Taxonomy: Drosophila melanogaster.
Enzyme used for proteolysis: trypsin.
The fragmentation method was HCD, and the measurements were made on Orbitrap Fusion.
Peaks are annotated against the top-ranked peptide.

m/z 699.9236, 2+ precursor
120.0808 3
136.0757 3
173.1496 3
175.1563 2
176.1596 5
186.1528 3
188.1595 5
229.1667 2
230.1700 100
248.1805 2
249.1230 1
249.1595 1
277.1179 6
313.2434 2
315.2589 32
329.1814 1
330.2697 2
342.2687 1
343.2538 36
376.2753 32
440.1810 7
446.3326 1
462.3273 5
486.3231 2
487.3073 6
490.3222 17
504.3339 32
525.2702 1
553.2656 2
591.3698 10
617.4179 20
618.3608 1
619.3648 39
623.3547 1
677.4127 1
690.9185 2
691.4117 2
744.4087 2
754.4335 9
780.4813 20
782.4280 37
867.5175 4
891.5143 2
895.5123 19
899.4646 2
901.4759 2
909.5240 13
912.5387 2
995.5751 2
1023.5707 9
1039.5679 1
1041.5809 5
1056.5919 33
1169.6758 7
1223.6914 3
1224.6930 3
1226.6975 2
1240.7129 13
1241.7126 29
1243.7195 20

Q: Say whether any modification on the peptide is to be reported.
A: Yes, this peptide carries a TMT 6/10/11-plex tag on the N-terminus and a TMT 6/10/11-plex tag on K7.

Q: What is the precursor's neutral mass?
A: That works out to 1397.833 Da: (m/z − 1.00728) × 2.

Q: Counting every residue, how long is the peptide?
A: 7 amino acid residues.

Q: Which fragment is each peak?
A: y1 (376.2753) | y2 (504.3339) | y3 (617.4179) | y4 (780.4813) | y5 (909.5240) | y6 (1056.5919) | b1 (343.2538) | b2 (490.3222) | b3 (619.3648) | b4 (782.4280) | b5 (895.5123) | b6 (1023.5707) | y2-H2O (486.3231) | y2-NH3 (487.3073) | y5-H2O (891.5143) | y6-NH3 (1039.5679) | a1 (315.2589) | a2 (462.3273) | a3 (591.3698) | a4 (754.4335) | a5 (867.5175) | a6 (995.5751) | precursor-H2O++ (690.9185) | precursor-NH3++ (691.4117) | internal-FE-CO (249.1230) | internal-FE (277.1179) | internal-FEY (440.1810) | internal-FEYI (553.2656) | F immonium (120.0808) | Y immonium (136.0757) | tag ion (230.1700)

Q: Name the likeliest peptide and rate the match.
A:
1. [+229.1629]-IFEYIQK[+229.1629] [99%]